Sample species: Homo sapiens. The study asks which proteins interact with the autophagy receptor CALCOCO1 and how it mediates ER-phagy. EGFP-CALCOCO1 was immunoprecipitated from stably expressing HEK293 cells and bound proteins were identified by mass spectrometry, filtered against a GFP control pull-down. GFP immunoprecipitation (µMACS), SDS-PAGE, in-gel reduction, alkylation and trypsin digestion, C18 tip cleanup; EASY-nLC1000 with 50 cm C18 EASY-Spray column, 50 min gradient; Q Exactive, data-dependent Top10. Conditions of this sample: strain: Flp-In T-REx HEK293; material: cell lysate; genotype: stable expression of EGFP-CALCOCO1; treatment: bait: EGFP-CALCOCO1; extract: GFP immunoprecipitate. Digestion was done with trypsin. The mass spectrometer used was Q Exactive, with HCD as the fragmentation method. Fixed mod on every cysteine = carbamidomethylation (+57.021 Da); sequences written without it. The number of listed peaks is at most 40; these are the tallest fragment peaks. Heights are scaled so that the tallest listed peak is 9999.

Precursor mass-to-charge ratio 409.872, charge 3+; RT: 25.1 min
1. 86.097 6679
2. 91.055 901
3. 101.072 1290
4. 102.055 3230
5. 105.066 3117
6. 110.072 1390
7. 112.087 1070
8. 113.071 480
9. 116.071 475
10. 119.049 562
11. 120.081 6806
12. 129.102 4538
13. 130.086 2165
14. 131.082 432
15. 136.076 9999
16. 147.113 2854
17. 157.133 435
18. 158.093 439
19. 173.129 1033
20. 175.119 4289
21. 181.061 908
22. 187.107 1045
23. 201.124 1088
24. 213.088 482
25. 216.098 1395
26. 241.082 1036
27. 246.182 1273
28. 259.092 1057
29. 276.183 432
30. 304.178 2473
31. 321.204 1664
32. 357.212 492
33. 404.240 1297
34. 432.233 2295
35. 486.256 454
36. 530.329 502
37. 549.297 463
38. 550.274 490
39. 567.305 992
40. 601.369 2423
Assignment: RFQYEEEVK (very strong)
Elemental formula: C55H82N14O18
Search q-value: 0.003
Taxon: Homo sapiens
Observed mass: 1226.594 Da
Residues the ladder does not order: R1-F2, Y4-E7
Ions assigned:
y1: 147.113
y2: 246.182
b2: 304.178
b3: 432.233
y1-H2O: 129.102
y1-NH3: 130.086
y3-H2O: 357.212
y4-H2O: 486.256
a2: 276.183
a3: 404.240
int(EE-H2O): 241.082
int(EE): 259.092
Q immonium: 101.072
E immonium: 102.055
R-NH3 immonium: 112.087
F immonium: 120.081
Y immonium: 136.076